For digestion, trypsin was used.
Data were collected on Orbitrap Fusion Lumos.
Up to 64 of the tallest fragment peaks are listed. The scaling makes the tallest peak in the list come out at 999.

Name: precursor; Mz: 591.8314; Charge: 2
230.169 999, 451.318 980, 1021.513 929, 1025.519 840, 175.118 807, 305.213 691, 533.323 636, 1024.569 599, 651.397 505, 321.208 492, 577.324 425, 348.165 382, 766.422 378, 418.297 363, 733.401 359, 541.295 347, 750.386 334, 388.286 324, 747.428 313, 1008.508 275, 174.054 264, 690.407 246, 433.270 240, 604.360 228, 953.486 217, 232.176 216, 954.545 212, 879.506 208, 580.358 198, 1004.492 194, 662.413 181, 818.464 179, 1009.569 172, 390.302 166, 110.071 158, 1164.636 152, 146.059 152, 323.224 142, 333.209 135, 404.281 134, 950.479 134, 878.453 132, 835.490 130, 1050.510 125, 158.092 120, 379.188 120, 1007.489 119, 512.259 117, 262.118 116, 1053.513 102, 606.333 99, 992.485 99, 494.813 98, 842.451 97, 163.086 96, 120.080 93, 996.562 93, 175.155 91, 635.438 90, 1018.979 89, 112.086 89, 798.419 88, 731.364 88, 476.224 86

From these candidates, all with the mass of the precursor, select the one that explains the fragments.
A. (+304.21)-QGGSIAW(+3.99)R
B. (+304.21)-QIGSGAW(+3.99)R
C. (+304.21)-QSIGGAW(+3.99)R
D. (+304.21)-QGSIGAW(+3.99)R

Option D. Looking at matched b and y ions, we get 5 for A, 6 for B, 6 for C and 8 for D.

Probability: 90%
Interpreted peaks:
R-17 immonium	112.086
y1-17	158.092
y1	175.118
whole tag	305.213
y2-17	348.165
b1	433.270
y4-17	476.224
b3	577.324
y5	606.333
a4	662.413
b4	690.407
b5	747.428
y7	750.386
b6	818.464